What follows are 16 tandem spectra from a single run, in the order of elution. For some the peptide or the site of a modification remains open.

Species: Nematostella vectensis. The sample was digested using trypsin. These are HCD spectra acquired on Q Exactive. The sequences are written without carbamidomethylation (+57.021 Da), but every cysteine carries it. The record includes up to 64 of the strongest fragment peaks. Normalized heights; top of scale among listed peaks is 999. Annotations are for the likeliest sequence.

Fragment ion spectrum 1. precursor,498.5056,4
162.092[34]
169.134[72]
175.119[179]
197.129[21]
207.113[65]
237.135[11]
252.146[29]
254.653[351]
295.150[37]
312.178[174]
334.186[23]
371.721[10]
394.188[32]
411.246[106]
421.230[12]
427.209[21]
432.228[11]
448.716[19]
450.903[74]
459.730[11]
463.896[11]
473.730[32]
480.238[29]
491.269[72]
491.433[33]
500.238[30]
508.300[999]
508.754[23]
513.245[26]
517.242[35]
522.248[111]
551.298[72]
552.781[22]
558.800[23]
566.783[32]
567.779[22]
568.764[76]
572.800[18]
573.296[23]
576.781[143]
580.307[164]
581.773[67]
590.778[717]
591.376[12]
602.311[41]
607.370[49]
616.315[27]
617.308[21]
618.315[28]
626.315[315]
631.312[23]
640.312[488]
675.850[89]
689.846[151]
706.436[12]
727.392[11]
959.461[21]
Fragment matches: no ion series assigned
Likeliest peptide: none found

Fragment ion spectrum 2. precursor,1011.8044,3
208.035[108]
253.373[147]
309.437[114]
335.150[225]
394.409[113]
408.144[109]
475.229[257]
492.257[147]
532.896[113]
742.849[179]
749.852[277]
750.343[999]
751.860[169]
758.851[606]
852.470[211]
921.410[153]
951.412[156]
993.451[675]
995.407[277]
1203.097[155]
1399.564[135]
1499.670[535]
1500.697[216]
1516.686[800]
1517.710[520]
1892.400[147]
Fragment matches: no ion series assigned
Likeliest peptide: no confident match

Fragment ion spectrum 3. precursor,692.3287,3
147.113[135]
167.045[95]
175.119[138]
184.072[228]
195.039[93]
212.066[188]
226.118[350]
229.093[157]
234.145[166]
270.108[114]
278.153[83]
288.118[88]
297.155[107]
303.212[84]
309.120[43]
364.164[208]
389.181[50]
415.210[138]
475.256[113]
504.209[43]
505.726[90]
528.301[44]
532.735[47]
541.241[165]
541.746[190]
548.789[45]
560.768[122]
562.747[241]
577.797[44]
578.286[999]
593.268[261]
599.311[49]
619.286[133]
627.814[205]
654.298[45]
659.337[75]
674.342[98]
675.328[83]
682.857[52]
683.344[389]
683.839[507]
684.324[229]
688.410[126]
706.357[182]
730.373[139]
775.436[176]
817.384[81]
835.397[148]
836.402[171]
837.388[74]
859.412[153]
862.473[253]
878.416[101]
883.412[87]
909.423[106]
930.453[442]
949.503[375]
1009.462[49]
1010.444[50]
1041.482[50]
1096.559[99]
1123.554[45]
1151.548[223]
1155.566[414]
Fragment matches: no ion series assigned
Likeliest peptide: unknown

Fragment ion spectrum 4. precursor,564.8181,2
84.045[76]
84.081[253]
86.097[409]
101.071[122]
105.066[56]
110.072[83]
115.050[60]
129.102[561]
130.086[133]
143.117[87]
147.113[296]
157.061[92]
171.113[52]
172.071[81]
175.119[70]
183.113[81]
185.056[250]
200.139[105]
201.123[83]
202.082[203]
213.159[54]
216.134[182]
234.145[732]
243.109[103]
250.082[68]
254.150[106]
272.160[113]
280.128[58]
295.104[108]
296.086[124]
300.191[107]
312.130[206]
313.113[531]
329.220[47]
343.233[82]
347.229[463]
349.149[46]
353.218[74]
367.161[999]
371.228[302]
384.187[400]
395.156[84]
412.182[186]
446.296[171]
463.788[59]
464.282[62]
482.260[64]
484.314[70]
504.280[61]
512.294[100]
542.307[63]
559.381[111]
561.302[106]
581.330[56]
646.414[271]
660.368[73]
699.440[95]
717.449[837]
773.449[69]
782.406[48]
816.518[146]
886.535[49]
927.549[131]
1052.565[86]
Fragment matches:
84.08 imm. K-NH3
86.10 imm. L/I
129.10 y1-H2O
130.09 y1-NH3
147.11 y1
172.07 b2
243.11 b3
504.28 y6
561.30 y7
660.37 y8
773.45 y9
886.54 y10
Likeliest peptide: GNALLVGVGGSGK (75%) or another sequence or form (25%)

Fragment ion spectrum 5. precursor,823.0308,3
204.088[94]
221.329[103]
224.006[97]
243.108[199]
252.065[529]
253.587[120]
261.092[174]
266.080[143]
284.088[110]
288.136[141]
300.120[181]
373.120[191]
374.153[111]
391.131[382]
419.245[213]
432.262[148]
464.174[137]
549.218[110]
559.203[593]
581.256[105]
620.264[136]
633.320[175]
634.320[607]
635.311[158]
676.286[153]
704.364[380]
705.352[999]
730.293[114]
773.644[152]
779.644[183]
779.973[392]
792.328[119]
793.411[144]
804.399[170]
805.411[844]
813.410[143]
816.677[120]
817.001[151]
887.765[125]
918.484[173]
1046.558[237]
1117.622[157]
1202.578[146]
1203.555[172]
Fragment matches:
243.11 b2
374.15 b3
633.32 y5
704.36 y6
805.41 y7
918.48 y8
1046.56 y10
Likeliest peptide: NQMCGISGSEGNDAGALTAEQQTK (90%)
Modified residues: only the fixed ones; Precursor mass error: -1.8 ppm

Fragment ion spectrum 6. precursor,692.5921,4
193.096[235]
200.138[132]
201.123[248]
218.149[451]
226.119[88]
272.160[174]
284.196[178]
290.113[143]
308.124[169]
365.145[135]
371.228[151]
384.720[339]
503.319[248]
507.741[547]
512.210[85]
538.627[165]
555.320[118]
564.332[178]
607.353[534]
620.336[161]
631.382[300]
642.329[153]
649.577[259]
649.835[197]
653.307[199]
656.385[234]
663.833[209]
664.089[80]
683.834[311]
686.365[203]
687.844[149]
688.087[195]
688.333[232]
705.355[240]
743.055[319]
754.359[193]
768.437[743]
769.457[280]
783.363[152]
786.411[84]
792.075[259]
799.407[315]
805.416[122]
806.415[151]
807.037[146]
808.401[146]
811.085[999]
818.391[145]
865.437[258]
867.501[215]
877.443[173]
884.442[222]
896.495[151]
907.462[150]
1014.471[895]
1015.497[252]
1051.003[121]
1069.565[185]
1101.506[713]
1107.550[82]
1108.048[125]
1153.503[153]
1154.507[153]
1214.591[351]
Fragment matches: no ion series assigned
Likeliest peptide: unassigned

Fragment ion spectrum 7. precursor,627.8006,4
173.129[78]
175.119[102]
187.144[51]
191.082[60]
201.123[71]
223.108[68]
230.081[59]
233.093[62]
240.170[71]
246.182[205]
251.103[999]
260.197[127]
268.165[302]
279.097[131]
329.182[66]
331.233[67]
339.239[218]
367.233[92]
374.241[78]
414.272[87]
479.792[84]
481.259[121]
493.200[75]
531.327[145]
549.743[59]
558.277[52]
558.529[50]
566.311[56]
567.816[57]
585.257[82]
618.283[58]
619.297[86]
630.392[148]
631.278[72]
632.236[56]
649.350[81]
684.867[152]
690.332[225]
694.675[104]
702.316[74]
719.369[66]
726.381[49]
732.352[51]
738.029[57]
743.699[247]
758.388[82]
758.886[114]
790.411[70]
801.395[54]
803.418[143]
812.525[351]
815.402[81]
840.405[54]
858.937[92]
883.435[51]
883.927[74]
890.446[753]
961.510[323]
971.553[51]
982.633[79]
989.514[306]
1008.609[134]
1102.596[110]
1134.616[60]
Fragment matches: no ion series assigned
Likeliest peptide: no peptide assigned

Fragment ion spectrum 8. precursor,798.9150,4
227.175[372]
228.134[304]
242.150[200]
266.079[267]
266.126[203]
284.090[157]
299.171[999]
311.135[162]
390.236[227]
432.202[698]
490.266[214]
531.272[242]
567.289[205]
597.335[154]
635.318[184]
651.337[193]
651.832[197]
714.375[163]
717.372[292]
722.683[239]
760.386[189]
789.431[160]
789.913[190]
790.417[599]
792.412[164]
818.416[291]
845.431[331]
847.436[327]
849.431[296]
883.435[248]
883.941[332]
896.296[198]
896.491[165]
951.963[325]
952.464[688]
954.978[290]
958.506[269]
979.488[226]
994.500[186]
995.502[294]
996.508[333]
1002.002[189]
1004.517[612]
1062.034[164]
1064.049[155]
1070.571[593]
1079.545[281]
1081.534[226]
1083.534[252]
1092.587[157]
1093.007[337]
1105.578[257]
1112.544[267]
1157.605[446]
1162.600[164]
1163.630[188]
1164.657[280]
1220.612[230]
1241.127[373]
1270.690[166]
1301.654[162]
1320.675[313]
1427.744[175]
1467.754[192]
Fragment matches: no ion series assigned
Likeliest peptide: unknown

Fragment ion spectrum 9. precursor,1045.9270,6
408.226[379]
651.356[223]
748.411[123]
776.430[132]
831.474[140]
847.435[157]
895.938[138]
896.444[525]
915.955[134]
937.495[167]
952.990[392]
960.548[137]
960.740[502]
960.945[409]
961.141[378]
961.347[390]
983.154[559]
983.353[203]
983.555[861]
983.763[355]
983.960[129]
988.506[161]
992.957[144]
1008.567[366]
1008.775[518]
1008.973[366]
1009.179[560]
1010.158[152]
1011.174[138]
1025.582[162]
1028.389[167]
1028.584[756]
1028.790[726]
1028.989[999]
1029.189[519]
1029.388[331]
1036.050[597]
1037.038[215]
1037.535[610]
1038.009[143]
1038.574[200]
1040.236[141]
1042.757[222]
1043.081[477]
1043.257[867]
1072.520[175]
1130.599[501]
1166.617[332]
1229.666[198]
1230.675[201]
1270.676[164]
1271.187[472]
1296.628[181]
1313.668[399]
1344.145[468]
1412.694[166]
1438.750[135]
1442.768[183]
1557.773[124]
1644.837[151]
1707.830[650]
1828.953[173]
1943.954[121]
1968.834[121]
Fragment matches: no ion series assigned
Likeliest peptide: unassigned

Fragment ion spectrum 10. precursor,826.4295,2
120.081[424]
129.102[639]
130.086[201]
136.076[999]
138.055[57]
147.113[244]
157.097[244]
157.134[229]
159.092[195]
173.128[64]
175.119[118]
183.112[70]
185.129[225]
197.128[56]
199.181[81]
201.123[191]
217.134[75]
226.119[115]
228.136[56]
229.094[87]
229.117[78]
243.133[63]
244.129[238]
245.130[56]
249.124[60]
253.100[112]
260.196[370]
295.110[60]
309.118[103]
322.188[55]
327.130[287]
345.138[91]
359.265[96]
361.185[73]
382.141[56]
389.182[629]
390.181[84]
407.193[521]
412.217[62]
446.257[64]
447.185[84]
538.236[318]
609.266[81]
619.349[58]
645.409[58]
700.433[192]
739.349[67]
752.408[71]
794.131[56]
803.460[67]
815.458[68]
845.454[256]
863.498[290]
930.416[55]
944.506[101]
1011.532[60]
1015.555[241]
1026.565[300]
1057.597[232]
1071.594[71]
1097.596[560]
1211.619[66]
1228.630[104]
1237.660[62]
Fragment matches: no ion series assigned
Likeliest peptide: no reliable match

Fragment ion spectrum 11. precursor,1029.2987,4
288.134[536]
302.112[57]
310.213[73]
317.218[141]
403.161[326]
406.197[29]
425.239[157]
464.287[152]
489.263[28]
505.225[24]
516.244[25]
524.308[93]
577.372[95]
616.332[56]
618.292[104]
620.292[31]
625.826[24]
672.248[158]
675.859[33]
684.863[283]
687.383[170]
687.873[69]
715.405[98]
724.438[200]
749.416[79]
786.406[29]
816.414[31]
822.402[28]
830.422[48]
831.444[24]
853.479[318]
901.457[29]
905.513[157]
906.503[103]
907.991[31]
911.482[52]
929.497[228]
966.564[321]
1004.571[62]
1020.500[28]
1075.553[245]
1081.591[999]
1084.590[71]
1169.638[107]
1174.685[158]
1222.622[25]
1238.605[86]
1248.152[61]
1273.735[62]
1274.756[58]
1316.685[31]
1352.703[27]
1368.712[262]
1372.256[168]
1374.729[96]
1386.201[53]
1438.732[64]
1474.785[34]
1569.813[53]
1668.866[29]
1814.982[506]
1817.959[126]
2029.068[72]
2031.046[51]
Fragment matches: no ion series assigned
Likeliest peptide: not identified

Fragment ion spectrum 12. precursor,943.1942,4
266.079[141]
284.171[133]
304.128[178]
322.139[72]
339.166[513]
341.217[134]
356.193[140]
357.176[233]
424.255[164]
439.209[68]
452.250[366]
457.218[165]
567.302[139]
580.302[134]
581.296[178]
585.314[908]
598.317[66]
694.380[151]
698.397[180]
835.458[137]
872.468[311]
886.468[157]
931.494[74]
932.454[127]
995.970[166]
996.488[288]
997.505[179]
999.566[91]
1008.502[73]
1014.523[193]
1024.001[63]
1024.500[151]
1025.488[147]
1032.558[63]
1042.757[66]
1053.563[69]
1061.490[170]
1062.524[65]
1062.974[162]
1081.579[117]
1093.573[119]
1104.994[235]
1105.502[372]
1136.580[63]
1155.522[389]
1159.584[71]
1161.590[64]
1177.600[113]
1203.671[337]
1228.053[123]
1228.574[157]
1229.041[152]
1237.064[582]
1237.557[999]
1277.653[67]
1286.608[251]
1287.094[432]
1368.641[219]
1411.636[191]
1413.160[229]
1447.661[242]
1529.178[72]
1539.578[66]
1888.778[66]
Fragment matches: no ion series assigned
Likeliest peptide: no confident match
Several fragments fit a peptide of similar m/z: QINLELYASYVYTSMACYFDREDVHLPGFHK (4+, m/z 942.45): y2 284.17, b3 356.19, y5 585.31, b5 598.32, y6 698.40, y7 835.46

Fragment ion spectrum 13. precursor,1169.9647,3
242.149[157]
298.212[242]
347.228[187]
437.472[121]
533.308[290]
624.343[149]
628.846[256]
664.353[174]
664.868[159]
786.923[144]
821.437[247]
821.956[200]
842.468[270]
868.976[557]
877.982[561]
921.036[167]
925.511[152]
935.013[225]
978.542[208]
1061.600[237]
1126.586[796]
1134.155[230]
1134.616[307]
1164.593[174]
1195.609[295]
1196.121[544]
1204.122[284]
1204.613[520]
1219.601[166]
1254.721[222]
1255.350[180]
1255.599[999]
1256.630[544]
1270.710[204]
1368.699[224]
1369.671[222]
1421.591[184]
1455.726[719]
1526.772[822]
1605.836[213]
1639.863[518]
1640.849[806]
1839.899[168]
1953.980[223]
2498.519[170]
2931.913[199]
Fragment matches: no ion series assigned
Likeliest peptide: unassigned

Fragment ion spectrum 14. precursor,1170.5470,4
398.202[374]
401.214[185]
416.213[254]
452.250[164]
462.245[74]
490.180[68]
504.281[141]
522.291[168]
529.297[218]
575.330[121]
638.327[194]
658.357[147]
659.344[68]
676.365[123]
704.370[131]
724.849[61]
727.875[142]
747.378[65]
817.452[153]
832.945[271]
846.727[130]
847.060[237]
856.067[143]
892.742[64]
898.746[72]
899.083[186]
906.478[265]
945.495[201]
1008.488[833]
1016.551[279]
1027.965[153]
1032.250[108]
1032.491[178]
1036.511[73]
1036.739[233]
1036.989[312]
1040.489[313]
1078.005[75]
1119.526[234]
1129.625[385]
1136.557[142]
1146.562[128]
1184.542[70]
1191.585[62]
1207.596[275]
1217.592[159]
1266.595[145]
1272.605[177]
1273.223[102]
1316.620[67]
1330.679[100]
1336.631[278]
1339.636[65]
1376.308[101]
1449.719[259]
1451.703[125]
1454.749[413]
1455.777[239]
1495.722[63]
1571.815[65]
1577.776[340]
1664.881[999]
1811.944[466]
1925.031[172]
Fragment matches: no ion series assigned
Likeliest peptide: none found

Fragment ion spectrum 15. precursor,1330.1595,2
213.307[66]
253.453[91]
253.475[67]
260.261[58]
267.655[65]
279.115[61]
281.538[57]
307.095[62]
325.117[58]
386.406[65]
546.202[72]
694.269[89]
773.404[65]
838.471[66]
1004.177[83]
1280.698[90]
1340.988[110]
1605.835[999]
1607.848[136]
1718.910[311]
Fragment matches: no ion series assigned
Likeliest peptide: unassigned

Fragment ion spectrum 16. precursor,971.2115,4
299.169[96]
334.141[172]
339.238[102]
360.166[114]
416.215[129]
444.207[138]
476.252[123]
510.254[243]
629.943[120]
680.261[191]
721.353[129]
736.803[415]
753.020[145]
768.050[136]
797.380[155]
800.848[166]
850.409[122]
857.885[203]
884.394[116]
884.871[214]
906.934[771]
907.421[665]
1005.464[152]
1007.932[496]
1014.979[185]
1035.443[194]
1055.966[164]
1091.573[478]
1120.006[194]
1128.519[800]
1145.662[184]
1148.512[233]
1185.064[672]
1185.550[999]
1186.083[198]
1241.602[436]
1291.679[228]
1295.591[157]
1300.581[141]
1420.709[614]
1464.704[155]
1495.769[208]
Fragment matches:
339.24 b3
416.22 EGTK internal
444.21 NTLD internal
510.25 y4
800.85 b14++
906.93 b16++
1005.46 b18-H2O++
1120.01 b20-NH3++
1128.52 b20++
1185.06 b21++
1185.55 b10
1241.60 b22++
1300.58 b11
Likeliest peptide: IKPPMCFSHSDADNLVNTLDIILTEMEEGTKEFS (90%)
Modified residues: only the fixed ones; Precursor mass error: -1.0 ppm